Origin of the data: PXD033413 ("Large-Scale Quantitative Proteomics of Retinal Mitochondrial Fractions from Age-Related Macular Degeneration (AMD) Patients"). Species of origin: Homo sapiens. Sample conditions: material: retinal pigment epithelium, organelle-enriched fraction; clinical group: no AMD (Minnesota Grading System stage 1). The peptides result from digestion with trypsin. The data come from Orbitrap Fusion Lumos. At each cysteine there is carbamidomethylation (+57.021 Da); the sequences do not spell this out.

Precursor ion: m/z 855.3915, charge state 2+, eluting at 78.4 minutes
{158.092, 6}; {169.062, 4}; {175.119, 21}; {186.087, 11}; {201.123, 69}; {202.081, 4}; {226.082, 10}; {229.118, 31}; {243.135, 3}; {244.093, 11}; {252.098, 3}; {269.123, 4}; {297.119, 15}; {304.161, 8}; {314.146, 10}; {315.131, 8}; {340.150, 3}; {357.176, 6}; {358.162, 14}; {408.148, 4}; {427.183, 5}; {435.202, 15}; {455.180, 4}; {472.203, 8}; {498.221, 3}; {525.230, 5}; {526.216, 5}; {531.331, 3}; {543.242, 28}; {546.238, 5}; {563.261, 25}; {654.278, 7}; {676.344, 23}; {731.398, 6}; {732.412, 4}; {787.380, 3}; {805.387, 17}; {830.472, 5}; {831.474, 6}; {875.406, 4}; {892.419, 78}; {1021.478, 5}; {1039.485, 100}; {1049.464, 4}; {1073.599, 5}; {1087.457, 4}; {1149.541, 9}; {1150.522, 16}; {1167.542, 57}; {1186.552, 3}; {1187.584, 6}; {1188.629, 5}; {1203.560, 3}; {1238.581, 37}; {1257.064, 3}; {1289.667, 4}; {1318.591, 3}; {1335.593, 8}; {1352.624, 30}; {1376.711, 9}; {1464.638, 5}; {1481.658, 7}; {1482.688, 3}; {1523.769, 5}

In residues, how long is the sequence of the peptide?
It has 14 residues.

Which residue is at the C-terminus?
R (arginine).

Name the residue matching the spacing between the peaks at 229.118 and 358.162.
The separation is 129.044, consistent with glutamate (E) at residue mass 129.043.

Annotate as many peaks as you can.
- 175.119: y1 +R
- 304.161: y2 +E
- 435.202: y3 +M
- 563.261: y4 +Q
- 676.344: y5 +I
- 805.387: y6 +E
- 892.419: y7 +S
- 1039.485: y8 +F
- 1167.542: y9 +Q
- 1238.581: y10 +A
- 1352.624: y11 +N
- 1481.658: y12 +E
- 229.118: b2 +DL
- 358.162: b3 +E
- 472.203: b4 +N
- 543.242: b5 +A
- 158.092: y1-NH3
- 546.238: y4-NH3
- 787.380: y6-H2O
- 1021.478: y8-H2O
- 1149.541: y9-H2O
- 1150.522: y9-NH3
- 1335.593: y11-NH3
- 1464.638: y12-NH3
- 340.150: b3-H2O
- 455.180: b4-NH3
- 525.230: b5-H2O
- 526.216: b5-NH3
- 654.278: b6-NH3
- 201.123: a2
- 186.087: internal-NA
- 226.082: internal-EN-H2O
- 243.135: internal-LE
- 244.093: internal-EN
- 297.119: internal-ENA-H2O
- 314.146: internal-NAQ
- 315.131: internal-ENA
- 357.176: internal-LEN

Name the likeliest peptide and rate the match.
1. DLENAQFSEIQMER: 99%

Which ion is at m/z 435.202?
At m/z 435.202 the ion is y3, which denotes the last 3 residues (MER), charge 1+.

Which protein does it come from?
Thiol S-methyltransferase TMT1B (TMT1B, Q6UX53), residues 211 to 224.

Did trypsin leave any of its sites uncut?
Zero.

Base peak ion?
The signal at m/z 1039.485 corresponds to y8, namely the last 8 residues (FSEIQMER), charge 1+.